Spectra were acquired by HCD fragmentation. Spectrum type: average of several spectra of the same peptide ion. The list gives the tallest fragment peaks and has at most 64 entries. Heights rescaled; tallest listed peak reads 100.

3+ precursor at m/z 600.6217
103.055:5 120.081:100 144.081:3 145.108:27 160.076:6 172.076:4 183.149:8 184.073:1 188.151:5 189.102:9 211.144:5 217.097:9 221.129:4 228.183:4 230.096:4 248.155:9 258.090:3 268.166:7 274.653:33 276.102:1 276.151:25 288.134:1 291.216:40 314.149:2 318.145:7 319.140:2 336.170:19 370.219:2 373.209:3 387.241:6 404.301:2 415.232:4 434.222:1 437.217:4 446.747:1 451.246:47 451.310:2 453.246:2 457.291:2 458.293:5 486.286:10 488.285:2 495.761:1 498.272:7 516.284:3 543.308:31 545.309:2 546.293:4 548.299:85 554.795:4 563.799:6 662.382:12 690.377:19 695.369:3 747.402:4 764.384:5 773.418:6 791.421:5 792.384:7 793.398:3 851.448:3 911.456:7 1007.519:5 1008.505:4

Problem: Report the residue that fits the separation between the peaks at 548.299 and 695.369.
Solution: With a residue mass of 147.068, phenylalanine (F) matches the gap of 147.070.

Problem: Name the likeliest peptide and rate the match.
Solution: [iTRAQ4plex]-MPLGFTFS[Phospho]FPC[Carbamidomethyl]K[iTRAQ4plex]
Posterior probability: 99%

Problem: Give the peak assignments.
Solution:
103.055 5 unknown
120.081 100 Imm-F
144.081 3 unknown
145.108 27 cleaved tag
160.076 6 unknown
172.076 4 unknown
183.149 8 int(PL-CO)
184.073 1 unknown
188.151 5 unknown
189.102 9 unknown
211.144 5 int(PL)
217.097 9 unknown
221.129 4 unknown
228.183 4 unknown
230.096 4 int(PC[Carbamidomethyl]-CO)
248.155 9 a1
258.090 3 int(PC[Carbamidomethyl])
268.166 7 int(PLG)
274.653 33 y3(2+)
276.102 1 unknown
276.151 25 b1
288.134 1 unknown
291.216 40 y1
314.149 2 unknown
318.145 7 unknown
319.140 2 unknown
336.170 19 unknown
370.219 2 unknown
373.209 3 unknown
387.241 6 unknown
404.301 2 unknown
415.232 4 int(PLGF)
434.222 1 y2-NH3
437.217 4 unknown
446.747 1 unknown
451.246 47 y2
451.310 2 unknown
453.246 2 unknown
457.291 2 unknown
458.293 5 a3
486.286 10 b3
488.285 2 unknown
495.761 1 unknown
498.272 7 unknown
516.284 3 int(PLGFT)
543.308 31 b4
545.309 2 unknown
546.293 4 unknown
548.299 85 y3
554.795 4 unknown
563.799 6 unknown
662.382 12 a5
690.377 19 b5
695.369 3 y4
747.402 4 unknown
764.384 5 y5-H3PO4
773.418 6 b6-H2O
791.421 5 b6
792.384 7 unknown
793.398 3 unknown
851.448 3 unknown
911.456 7 y6-H3PO4
1007.519 5 b8-H3PO4
1008.505 4 unknown